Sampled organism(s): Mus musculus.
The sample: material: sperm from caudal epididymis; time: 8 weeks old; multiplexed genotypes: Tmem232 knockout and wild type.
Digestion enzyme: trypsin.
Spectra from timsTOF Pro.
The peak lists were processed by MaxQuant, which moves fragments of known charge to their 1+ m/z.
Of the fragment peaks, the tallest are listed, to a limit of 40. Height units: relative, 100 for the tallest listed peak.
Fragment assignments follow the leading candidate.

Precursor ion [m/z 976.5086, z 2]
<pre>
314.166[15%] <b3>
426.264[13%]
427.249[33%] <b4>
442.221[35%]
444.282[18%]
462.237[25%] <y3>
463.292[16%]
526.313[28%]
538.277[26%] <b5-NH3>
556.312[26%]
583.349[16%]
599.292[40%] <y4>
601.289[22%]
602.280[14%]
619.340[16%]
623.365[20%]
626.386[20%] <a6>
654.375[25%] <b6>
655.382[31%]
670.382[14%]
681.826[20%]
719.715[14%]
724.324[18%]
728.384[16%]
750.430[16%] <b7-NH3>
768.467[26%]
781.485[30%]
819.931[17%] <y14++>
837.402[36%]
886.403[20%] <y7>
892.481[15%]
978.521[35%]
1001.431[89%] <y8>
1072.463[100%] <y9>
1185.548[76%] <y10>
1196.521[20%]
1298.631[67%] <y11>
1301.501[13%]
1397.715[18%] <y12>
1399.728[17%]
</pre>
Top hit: LAELQVLLADTDAHWEK, 99%
Theoretical neutral mass: 1951.0051 Da; Precursor mass error: -1.3 ppm; Matched intensity: 53%; Cleavages seen: 10 of 16; Source protein: Nesprin-2 (Syne2, Q6ZWQ0); Protein positions: 1155-1171; Order not fixed by the main ion series: L1-E3, T11-A13, W15-K17